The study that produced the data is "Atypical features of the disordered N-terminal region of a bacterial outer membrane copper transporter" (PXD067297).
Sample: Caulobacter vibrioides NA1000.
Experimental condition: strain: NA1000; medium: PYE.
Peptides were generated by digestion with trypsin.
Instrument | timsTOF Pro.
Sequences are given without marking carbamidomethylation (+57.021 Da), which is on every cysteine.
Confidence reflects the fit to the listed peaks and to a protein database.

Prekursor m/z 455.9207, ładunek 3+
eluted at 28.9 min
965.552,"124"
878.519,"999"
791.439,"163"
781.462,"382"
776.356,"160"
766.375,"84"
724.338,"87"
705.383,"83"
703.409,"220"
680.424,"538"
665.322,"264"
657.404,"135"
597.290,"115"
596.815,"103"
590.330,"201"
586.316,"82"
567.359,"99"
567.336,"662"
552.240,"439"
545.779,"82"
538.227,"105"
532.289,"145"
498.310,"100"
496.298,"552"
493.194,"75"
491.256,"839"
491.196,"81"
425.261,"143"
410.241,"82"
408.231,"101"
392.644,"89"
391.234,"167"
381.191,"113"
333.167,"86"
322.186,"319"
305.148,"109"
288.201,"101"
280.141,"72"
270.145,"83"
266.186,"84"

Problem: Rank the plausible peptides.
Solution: ALTDSPTLAAHLR (0.99)

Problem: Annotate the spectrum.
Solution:
288.201  y2
425.261  y3
496.298  y4
567.336  y5
680.424  y6
781.462  y7
391.234  y7++
878.519  y8
965.552  y9
408.231  y3-NH3
280.141  int(AAH)
322.186  int(AHL)